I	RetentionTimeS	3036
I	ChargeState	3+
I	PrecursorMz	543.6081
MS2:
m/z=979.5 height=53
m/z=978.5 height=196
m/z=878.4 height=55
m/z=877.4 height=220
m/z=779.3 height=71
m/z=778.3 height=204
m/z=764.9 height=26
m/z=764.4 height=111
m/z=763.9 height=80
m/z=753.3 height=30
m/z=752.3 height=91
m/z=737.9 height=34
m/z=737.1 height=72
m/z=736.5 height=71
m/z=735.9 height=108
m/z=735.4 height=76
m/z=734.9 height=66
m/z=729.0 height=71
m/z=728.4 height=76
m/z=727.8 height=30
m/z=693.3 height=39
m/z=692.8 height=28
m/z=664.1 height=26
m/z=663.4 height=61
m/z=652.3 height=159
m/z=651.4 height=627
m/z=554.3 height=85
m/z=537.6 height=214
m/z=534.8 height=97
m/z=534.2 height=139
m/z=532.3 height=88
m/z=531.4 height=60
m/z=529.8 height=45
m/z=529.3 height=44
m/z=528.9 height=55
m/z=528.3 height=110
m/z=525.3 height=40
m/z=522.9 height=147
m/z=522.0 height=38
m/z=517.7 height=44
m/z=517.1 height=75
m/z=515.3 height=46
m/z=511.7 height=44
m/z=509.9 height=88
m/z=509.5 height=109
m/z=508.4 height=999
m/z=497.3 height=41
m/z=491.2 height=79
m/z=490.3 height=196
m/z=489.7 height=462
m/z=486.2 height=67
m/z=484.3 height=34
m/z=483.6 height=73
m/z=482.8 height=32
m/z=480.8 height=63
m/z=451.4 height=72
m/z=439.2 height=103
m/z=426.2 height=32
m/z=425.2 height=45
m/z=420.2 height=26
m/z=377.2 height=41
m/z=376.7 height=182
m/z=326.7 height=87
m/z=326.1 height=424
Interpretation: [+304.2071]-WGDDVTPGNAHR
ID confidence: 99%
Modified residues: a TMTpro tag on the N-terminus
Formula: C64[13C]7H106N20[15N]2O22
Precursor error: -0.2 ppm
Backbone bonds with an ion: 7 of 11
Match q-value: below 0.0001
Source protein: Beta-galactosidase (KY5_7374, A0A291QLF4)
Protein positions: 310-321
Organism: Streptomyces formicae
Residues whose order the peaks leave open: W1-D3, N9-H11
Peaks accounted for:
m/z 651.4: y6
m/z 489.7: b6^2
m/z 326.1: y6^2
m/z 877.4: b5
m/z 537.6: precursor-H2O^3
m/z 778.3: b4
m/z 978.5: b6
m/z 376.7: y7^2
m/z 652.3: y6 M+1
m/z 439.2: b5^2
m/z 752.3: y7
m/z 532.3: y10-H2O^2
m/z 554.3: y5
m/z 779.3: b4 M+1
m/z 663.4: b3
m/z 878.4: b5 M+1
m/z 979.5: b6 M+1
m/z 497.3: y4
m/z 727.8: b11^2
m/z 753.3: y7 M+1

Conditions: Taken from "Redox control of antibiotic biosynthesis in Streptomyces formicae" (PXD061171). The sample was prepared from Streptomyces formicae. The proteins underwent trypsin digestion. Measured on Orbitrap Eclipse (CID). Fragment masses are of low resolution, good to about 0.5 m/z.